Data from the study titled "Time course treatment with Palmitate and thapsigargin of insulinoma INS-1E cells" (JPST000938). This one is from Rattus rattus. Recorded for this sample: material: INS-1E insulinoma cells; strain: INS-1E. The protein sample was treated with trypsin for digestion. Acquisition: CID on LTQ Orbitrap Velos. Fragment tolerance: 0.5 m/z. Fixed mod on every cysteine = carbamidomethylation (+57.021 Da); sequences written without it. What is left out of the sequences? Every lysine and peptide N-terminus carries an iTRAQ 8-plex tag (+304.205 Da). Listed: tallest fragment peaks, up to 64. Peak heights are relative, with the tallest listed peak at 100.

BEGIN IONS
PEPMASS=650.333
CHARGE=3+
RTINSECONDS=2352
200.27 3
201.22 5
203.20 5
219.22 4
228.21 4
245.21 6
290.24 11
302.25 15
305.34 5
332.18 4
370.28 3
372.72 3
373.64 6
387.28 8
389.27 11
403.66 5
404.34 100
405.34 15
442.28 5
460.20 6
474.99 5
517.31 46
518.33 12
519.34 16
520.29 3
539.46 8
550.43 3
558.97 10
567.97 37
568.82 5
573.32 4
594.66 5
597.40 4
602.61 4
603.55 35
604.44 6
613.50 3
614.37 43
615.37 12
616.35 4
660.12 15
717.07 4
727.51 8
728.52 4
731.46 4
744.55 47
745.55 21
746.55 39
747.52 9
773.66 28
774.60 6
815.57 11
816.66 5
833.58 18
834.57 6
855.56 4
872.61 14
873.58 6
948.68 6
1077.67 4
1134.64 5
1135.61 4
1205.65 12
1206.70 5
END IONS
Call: VDNLSDEGALNINDR
Certainty: almost certain, 99%
Mods: only the fixed ones; Chemical formula: C73[13C]7H133N24[15N]O31; Calculated mass: 1947.9805 Da; Share of listed intensity explained: 80%; Cleavages seen: 10 of 14; Protein match: SEC24 homolog A, COPII coat complex component (Sec24a, D3ZZA8); Residues: 945-959; Order taken from the database: V1-D2, N3-L4, I12-N13, D14-R15
Peak assignments: 290.24 -> y2 | 387.28 -> y3-NH3 | 404.34 -> b1 or y3 | 517.31 -> y4 | 518.33 -> y4 13C | 519.34 -> b2 | 520.29 -> b2 13C | 539.46 -> b7++ | 558.97 -> y10++ or b8-H2O++ | 567.97 -> b8++ | 602.61 -> y11++ | 603.55 -> b9++ | 613.50 -> y5-H2O | 614.37 -> y5-NH3 | 615.37 -> y5-NH3 13C | 660.12 -> b10++ | 717.07 -> b11++ | 727.51 -> y6-NH3 | 744.55 -> y6 | 745.55 -> y6 13C | 746.55 -> b4 | 747.52 -> b4 13C | 773.66 -> y14++ or b12++ | 815.57 -> y7 | 816.66 -> y7 13C | 833.58 -> b5 | 834.57 -> b5 13C | 855.56 -> y8-NH3 | 872.61 -> y8 | 873.58 -> y8 13C | 948.68 -> b6 | 1077.67 -> b7 | 1134.64 -> b8 | 1135.61 -> b8 13C | 1205.65 -> b9 | 1206.70 -> b9 13C